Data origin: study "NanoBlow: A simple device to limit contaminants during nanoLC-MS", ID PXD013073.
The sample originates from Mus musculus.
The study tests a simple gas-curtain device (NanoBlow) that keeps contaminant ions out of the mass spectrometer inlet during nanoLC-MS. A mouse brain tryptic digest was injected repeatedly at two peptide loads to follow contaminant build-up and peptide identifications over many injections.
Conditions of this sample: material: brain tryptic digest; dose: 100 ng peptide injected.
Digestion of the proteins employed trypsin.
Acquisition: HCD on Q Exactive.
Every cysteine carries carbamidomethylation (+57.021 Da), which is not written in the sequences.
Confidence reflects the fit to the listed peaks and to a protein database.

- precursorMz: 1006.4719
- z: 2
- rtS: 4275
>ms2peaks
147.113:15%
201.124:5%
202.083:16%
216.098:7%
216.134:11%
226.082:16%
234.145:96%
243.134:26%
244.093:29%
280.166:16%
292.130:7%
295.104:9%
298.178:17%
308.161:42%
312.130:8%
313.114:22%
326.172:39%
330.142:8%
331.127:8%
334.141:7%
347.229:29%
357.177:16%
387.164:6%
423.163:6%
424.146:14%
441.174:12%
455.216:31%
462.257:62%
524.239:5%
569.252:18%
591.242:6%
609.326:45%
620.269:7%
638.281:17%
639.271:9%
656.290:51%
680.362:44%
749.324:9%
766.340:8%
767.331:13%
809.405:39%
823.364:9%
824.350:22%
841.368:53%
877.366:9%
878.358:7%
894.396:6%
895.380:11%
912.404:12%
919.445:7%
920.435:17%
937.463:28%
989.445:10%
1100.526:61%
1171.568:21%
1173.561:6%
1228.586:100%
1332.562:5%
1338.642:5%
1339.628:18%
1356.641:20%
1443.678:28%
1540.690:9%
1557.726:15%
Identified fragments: 147.113 y(1), 234.145 y(2), 347.229 y(3), 462.257 y(4), 609.326 y(5), 680.362 y(6), 809.405 y(7), 937.463 y(8), 1100.526 y(9), 1171.568 y(10), 1228.586 y(11), 1356.641 y(12), 1443.678 y(13), 1557.726 y(14), 326.172 b(3), 455.216 b(4), 569.252 b(5), 656.290 b(6), 841.368 b(8), 912.404 b(9), 1332.562 b(12), 216.134 y(2)-H2O, 919.445 y(8)-H2O, 920.435 y(8)-NH3, 1338.642 y(12)-H2O, 1339.628 y(12)-NH3, 1540.690 y(14)-NH3, 308.161 b(3)-H2O, 638.281 b(6)-H2O, 766.340 b(7)-H2O, 823.364 b(8)-H2O, 824.350 b(8)-NH3, 894.396 b(9)-H2O, 895.380 b(9)-NH3, 298.178 a(3), 201.124 int IS, 202.083 int NS, 216.098 int SQ, 226.082 int EN-H2O, 243.134 int IE, 244.093 int EN, 292.130 int YQ, 312.130 int NSQ-H2O, 313.114 int ENS-H2O, 330.142 int NSQ, 331.127 int ENS, 334.141 int AFD, 357.177 int IEN, 387.164 int NSQG
Top hit: [Gln->pyro-Glu]-QTIENSQGAYQEAFDISK
Conf.: 99%
Molecular formula: C87H130N22O33 | Error: +6.1 ppm | Share of listed intensity explained: 90% | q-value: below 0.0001 | Observed mass: 2010.929 Da